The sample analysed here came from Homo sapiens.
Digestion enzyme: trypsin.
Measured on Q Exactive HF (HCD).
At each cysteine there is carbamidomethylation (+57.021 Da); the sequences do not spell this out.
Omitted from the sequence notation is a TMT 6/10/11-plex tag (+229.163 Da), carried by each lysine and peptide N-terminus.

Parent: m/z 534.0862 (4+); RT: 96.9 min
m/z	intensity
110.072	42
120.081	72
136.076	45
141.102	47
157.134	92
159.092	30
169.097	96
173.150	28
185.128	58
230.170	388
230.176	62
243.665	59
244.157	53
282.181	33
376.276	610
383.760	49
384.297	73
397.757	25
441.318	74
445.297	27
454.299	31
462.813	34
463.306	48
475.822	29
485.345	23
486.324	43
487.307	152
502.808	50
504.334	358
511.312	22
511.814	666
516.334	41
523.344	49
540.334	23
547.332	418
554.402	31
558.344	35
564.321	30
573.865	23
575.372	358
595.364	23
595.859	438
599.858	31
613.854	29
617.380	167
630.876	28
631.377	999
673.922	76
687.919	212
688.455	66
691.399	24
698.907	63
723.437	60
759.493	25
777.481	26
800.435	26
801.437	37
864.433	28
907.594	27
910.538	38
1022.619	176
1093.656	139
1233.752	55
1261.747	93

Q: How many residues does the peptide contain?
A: 16 amino acid residues.

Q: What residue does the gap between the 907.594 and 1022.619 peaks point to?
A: The difference is 115.025, which corresponds to aspartate (D), residue mass 115.027.

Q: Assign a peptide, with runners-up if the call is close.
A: TRPPIIDAPALALAQK 0.99

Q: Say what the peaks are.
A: b10(2+) at 631.377; b7(2+) at 511.814; y1 at 376.276; b9(2+) at 595.859; b8(2+) at 547.332; intact tag at 230.170; y2 at 504.334; y3 at 575.372; b11(2+) at 687.919; b7 at 1022.619; y2-NH3 at 487.307; b8 at 1093.656; AP internal at 169.097; b10 at 1261.747; AL-CO internal at 157.134; y4 at 688.455; b12(2+) at 723.437; AL internal at 185.128; a10 at 1233.752; y2-NH3(2+) at 244.157; b7-H2O(2+) at 502.808; AP-CO internal at 141.102; y2-H2O at 486.324; y3-NH3 at 558.344; PAL internal at 282.181; b6(2+) at 454.299; b6-H2O(2+) at 445.297; b6 at 907.594; b5-NH3 at 777.481; y5 at 759.493; b5(2+) at 397.757

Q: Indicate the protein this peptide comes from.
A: Multifunctional protein CAD (CAD, P27708), residues 1506 to 1521.

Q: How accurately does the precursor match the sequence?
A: Against the calculated m/z of 534.0845, the error is +3.3 ppm.